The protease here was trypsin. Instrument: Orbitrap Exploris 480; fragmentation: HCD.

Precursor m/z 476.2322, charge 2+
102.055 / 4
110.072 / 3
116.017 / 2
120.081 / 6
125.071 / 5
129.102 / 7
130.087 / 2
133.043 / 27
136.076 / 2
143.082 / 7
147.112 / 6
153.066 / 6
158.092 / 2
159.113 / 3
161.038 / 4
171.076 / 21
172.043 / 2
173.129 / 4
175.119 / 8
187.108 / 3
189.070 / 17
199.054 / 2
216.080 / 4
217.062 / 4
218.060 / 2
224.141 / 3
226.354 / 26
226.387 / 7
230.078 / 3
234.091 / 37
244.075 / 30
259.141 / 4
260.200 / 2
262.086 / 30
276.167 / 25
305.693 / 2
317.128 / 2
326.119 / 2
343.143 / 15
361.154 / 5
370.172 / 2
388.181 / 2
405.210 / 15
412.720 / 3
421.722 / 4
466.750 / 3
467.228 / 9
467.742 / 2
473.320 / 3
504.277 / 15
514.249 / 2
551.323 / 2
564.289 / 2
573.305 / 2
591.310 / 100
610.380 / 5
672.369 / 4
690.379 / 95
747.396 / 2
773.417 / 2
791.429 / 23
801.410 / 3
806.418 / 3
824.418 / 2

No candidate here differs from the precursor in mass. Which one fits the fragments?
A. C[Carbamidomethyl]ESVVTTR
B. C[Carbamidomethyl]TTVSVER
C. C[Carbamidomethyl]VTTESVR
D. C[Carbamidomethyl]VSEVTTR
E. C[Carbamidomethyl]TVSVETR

The answer is E.

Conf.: near certain
Peak annotations: 591.310 (y5), 690.379 (y6), 234.091 (a2), 244.075 (b2-H2O), 262.086 (b2), 133.043 (a1), 276.167 (y2), 791.429 (y7), 504.277 (y4), 405.210 (y3), 343.143 (b3-H2O), 467.228 (precursor-H2O(2+)), 175.119 (y1), 361.154 (b3), 259.141 (y2-NH3), 672.369 (y6-H2O), 102.055 (Imm-E), 187.108 (int. VS), 159.113 (int. VS-CO), 573.305 (y5-H2O), 158.092 (y1-NH3), 773.417 (y7-H2O), 388.181 (y3-NH3)